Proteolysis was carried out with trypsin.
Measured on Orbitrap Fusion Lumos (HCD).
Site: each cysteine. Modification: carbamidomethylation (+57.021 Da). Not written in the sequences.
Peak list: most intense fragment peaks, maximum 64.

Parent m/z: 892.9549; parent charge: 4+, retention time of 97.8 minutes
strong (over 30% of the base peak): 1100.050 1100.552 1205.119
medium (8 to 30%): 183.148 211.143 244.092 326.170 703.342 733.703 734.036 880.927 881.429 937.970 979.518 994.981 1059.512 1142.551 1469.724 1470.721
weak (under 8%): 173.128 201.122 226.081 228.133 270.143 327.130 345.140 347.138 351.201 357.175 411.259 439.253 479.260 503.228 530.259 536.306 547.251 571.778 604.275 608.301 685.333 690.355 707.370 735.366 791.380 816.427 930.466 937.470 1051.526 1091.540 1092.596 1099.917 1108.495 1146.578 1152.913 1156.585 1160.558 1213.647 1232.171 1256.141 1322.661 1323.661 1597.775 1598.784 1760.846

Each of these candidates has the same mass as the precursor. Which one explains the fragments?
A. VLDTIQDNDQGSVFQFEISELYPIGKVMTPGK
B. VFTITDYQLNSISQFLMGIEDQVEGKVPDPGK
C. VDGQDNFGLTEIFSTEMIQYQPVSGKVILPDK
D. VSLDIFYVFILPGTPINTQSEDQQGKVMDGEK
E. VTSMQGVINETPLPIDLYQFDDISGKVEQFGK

Select E (VTSMQGVINETPLPIDLYQFDDISGKVEQFGK). For the b and y ions, the match counts are 2 for A, 0 for B, 1 for C, 1 for D and 27 for E.

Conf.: very high, 99%
Annotation: 173.128 (a(2)), 183.148 (internal PL-CO), 201.122 (b(2)), 211.143 (internal PL), 226.081 (internal NE-H2O), 228.133 (internal IN), 244.092 (internal NE), 270.143 (b(3)-H2O), 326.170 (internal PID), 327.130 (internal NET-H2O), 345.140 (internal NET), 347.138 (internal SMQ), 351.201 (y(3)), 357.175 (internal INE), 439.253 (internal LPID), 479.260 (y(4)), 536.306 (internal PLPID), 547.251 (b(5)), 604.275 (b(6)), 608.301 (y(5)), 685.333 (b(7)-H2O), 703.342 (b(7)), 707.370 (y(6)), 733.703 (y(19)^3+), 734.036 (y(19)^3+ isotope), 735.366 (y(13)^2+), 816.427 (b(8)), 880.927 (y(15)^2+), 881.429 (y(15)^2+ isotope), 930.466 (b(9)), 937.470 (y(16)^2+), 937.970 (y(16)^2+ isotope), 979.518 (y(9)), 994.981 (y(17)^2+), 1051.526 (y(18)^2+), 1059.512 (b(10)), 1091.540 (y(19)-NH3^2+), 1092.596 (y(10)), 1100.050 (y(19)^2+), 1100.552 (y(19)^2+ isotope), 1142.551 (b(11)-H2O), 1156.585 (y(20)^2+), 1160.558 (b(11)), 1205.119 (y(21)^2+), 1322.661 (y(12)), 1323.661 (y(12) isotope), 1469.724 (y(13)), 1470.721 (y(13) isotope), 1597.775 (y(14)), 1598.784 (y(14) isotope), 1760.846 (y(15))